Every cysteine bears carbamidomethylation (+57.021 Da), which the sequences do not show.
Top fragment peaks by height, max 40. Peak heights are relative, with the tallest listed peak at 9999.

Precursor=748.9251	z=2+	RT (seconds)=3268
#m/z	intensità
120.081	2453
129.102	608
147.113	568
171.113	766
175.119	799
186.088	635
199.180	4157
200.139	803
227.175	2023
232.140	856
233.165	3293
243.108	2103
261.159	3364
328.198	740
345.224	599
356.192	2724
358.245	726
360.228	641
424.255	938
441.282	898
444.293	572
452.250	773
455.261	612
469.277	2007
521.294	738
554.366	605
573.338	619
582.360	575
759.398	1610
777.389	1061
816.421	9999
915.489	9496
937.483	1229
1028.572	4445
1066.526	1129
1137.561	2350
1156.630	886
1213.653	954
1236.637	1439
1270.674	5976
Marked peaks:
ion	m/z
y1	175.119
y2	232.140
y3	345.224
y4	444.293
y5	573.338
y7	759.398
y8	816.421
y9	915.489
y10	1028.572
y11	1156.630
y12	1213.653
y13	1270.674
b2	227.175
b5	469.277
b6	582.360
y3-NH3	328.198
b5-NH3	452.250
a2	199.180
a5	441.282
a6	554.366
LG internal	171.113
GQ internal	186.088
GGQ internal	243.108
LGGQ internal	356.192
Top candidate: ILGGQIVGGEEVLGR
Assignment confidence: 0.99
Not ruled out: n/a
Modified residues: none; Theoretical neutral mass: 1495.8358 Da; Share of listed intensity explained: 71%; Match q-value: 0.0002
Likely co-fragmented peptide: LFVAESDTLSSLSK/2 at m/z 748.90, with y1 147.113, b2 261.159, b3 360.228, y5 521.294, y9 937.483, y10 1066.526, y11 1137.561, y12 1236.637

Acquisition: The enzyme used for digestion was trypsin. Fragment spectra were generated by HCD and measured on Orbitrap Exploris 480.